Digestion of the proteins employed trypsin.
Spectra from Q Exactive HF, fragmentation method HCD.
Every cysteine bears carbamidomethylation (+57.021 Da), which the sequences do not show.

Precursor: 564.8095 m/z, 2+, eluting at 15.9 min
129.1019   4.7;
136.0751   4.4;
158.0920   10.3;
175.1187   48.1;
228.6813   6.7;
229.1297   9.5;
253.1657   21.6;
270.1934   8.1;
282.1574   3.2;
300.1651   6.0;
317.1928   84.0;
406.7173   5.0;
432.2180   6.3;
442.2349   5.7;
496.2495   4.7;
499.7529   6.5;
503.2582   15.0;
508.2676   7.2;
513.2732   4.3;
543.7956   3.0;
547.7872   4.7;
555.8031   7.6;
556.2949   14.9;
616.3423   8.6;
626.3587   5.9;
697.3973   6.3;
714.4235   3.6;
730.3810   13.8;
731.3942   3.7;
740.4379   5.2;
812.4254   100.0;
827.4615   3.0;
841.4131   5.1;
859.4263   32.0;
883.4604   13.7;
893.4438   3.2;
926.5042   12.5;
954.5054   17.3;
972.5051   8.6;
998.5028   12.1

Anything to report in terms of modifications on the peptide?
No, nothing to report.

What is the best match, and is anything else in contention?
{"IRENIADAAR": "99%"}

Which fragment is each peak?
b7 (812.4254) | y3 (317.1928) | y1 (175.1187) | y8 (859.4263) | b2-NH3 (253.1657) | b9 (954.5054) | y5 (503.2582) | p-NH3 2+ (556.2949) | y7 (730.3810) | b8 (883.4604) | a9 (926.5042) | y9-NH3 (998.5028) | y1-NH3 (158.0920) | y2-NH3 (229.1297) | y6 (616.3423) | b2 (270.1934) | p-H2O 2+ (555.8031) | y9 2+ (508.2676) | y9-NH3 2+ (499.7529) | b6 (697.3973) | y4 (432.2180) | y3-NH3 (300.1651) | b5 (626.3587) | b8 2+ (442.2349) | y8-H2O (841.4131) | b7 2+ (406.7173) | b4-NH3 (496.2495) | b4 (513.2732)

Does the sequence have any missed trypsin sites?
1 in total, after R2.